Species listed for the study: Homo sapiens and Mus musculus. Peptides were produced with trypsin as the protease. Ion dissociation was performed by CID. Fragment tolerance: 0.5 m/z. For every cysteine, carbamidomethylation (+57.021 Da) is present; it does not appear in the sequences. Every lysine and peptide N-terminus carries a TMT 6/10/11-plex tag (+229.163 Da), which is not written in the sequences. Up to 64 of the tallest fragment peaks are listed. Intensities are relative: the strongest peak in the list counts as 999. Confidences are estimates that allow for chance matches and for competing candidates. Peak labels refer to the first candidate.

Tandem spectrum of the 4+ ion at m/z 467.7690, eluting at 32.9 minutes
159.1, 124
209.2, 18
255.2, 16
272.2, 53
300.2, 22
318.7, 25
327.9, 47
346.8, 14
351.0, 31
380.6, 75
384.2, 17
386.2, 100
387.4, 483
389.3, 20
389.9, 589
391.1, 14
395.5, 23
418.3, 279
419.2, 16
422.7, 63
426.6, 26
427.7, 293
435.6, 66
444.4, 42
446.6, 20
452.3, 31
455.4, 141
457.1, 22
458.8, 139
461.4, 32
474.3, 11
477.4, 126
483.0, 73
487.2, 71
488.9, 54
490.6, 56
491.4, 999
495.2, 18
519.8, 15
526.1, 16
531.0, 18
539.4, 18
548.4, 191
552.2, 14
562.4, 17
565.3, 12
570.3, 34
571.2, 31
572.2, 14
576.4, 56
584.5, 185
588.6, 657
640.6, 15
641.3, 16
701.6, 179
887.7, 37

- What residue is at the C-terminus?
  Arginine [R].

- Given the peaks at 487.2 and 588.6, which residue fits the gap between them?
  The interval measures 101.4 and matches threonine (T), residue mass 101.0.

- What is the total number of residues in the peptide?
  The peptide has 12 residues.

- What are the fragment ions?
  y3 386.2
y4 487.2
y5 588.6
y6 701.6
y7 887.7
y7^2 444.4
y9^2 548.4
b3^2 387.4
b5^2 491.4
b6^2 584.5
b6^3 389.9
y2-NH3 272.2
y5-H2O 570.3
imm W 159.1

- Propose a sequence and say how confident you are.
  KADAHWITTPNR 99%